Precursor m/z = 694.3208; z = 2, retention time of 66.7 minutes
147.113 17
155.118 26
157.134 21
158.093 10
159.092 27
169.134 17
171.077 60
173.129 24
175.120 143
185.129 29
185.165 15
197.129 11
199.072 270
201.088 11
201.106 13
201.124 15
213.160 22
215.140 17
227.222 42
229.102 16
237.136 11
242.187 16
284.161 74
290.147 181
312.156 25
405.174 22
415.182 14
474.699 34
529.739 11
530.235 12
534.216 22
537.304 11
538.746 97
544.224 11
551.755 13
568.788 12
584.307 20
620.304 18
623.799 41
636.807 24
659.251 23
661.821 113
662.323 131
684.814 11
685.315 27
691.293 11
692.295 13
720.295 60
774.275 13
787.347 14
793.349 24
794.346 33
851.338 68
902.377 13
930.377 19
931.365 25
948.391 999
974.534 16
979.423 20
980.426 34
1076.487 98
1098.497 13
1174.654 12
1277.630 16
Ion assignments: 175.12 -> y1, 290.15 -> y2, 405.17 -> y3, 534.22 -> y4, 720.30 -> y5, 851.34 -> y6, 948.39 -> y7, 474.70 -> y7(2+), 1076.49 -> y8, 538.75 -> y8(2+), 623.80 -> y10(2+), 199.07 -> b2, 312.16 -> b3, 537.30 -> b5, 1098.50 -> b9, 158.09 -> y1-17, 930.38 -> y7-18, 931.37 -> y7-17, 529.74 -> y8-18(2+), 530.24 -> y8-17(2+), 171.08 -> a2, 284.16 -> a3, 685.32 -> precursor-18(2+), 201.11 -> internal PM-28, 229.10 -> internal PM, 242.19 -> internal IK, 415.18 -> internal PMW, 544.22 -> internal PMWE, 659.25 -> internal PMWED, 774.28 -> internal PMWEDD, 159.09 -> imm. W
Potential peptides:
* [Delta:H(2)C(2)]-DGIKPMWEDDR - very likely
PTMs: an acetaldehyde adduct on the N-terminus
Calculated monoisotopic mass: 1386.6238 Da
Precursor mass error: +2.3 ppm
Share of listed intensity explained: 75%
Protein match: Eukaryotic translation initiation factor 4E family member 1c isoform X1 (eif4e1c, A0AC58H109)
Location: 109-119
Organism: Danio rerio
Precursor neutral mass: 1386.627 Da
Residues whose order the peaks leave open: none

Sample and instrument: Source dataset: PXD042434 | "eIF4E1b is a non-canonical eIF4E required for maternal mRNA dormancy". Species: Danio rerio. Digestion was done with trypsin. The method of fragmentation was HCD.